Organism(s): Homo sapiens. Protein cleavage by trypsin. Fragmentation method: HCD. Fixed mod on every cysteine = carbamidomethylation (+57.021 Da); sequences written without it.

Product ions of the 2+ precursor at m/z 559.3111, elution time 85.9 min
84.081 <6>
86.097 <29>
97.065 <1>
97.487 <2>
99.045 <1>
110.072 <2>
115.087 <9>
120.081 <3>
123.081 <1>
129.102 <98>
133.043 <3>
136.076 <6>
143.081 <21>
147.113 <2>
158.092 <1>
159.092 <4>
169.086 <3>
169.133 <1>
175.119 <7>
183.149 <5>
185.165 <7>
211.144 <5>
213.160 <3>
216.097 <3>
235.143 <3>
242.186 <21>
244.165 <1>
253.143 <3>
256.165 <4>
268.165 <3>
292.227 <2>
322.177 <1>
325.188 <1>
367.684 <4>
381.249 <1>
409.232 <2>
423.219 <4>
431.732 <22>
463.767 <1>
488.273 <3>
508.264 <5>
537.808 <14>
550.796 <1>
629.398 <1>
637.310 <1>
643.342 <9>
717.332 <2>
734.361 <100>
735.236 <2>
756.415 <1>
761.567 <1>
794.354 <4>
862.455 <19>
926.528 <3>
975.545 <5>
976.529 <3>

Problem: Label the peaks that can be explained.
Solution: 84.081 is K-NH3 immonium; 86.097 is L/I immonium; 115.087 is a1; 120.081 is F immonium; 143.081 is b1; 158.092 is y1-NH3; 159.092 is W immonium; 175.119 is y1; 242.186 is int. LK; 256.165 is b2; 367.684 is y5(2+); 423.219 is y6-NH3(2+); 431.732 is y6(2+); 488.273 is y7(2+); 508.264 is y3; 550.796 is precursor-NH3(2+); 637.310 is y4; 717.332 is y5-NH3; 734.361 is y5; 862.455 is y6; 975.545 is y7

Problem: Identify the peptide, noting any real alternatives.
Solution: (carb)-VLKPEWFR, probability 99%

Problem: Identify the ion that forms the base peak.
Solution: You are looking at y5 at m/z 734.361, which corresponds to the last 5 residues (PEWFR), charge 1+.

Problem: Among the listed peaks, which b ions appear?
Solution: b1 and b2.